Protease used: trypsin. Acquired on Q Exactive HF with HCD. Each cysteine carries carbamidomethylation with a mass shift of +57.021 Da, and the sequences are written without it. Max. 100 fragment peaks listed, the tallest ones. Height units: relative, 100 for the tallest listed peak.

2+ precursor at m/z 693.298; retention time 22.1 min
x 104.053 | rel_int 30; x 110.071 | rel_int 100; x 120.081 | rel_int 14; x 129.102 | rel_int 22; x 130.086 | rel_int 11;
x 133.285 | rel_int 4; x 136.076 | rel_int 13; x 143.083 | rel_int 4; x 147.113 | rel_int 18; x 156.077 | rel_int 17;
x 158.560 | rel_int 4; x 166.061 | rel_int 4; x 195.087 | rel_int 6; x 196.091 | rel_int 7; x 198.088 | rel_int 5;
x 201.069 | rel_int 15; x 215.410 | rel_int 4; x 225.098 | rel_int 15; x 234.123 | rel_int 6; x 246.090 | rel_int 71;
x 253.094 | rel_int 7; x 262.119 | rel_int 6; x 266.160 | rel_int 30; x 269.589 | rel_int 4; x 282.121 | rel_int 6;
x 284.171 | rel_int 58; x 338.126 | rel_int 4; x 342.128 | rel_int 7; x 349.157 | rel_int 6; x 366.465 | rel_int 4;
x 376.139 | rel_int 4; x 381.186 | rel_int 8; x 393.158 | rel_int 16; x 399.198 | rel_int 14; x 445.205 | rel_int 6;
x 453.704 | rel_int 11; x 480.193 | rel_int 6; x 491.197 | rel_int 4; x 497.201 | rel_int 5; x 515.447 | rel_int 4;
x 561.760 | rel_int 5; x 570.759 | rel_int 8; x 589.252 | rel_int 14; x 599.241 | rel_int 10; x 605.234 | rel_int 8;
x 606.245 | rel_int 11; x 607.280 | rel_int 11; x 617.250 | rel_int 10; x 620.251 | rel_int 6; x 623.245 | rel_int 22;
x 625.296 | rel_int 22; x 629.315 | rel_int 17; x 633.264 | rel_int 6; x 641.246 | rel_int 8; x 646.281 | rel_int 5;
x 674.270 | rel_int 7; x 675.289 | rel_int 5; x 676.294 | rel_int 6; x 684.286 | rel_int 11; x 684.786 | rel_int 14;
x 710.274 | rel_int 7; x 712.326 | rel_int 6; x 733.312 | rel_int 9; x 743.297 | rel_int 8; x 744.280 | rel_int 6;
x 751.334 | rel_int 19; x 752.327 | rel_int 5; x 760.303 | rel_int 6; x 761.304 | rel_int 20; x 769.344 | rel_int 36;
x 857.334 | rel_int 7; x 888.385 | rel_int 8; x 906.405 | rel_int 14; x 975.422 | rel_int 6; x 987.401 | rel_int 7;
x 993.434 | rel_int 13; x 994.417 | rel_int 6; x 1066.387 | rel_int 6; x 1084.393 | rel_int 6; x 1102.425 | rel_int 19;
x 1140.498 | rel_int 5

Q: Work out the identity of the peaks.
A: 147.113 y1+, 284.171 y2+, 399.198 y3+, 625.296 y5+, 712.326 y6+, 769.344 y7+, 906.405 y8+, 453.704 y8++, 993.434 y9+, 1140.498 y10+, 570.759 y10++, 246.090 b2+, 393.158 b3+, 480.193 b4+, 617.250 b5+, 674.270 b6+, 761.304 b7+, 987.401 b9+, 1102.425 b10+, 620.251 b11++, 129.102 y1-H2O+, 130.086 y1-NH3+, 266.160 y2-H2O+, 381.186 y3-H2O+, 607.280 y5-H2O+, 751.334 y7-H2O+, 752.327 y7-NH3+, 888.385 y8-H2O+, 975.422 y9-H2O+, 599.241 b5-H2O+, 743.297 b7-H2O+, 744.280 b7-NH3+, 589.252 a5+, 733.312 a7+, 684.286 precursor-H2O++, 684.786 precursor-NH3++, 195.087 int HG, 225.098 int SH, 234.123 int NF-CO, 253.094 int DH, 262.119 int NF, 282.121 int SHG, 342.128 int PED, 104.053 immonium M, 110.071 immonium H, 120.081 immonium F

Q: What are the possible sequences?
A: MNFSHGSPEDHK, confident

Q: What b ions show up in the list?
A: b2, b3, b4, b5, b6, b7, b9, b10 and b11.

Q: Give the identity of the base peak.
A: The annotation at m/z 110.071 is immonium H, which stands for the immonium ion of histidine.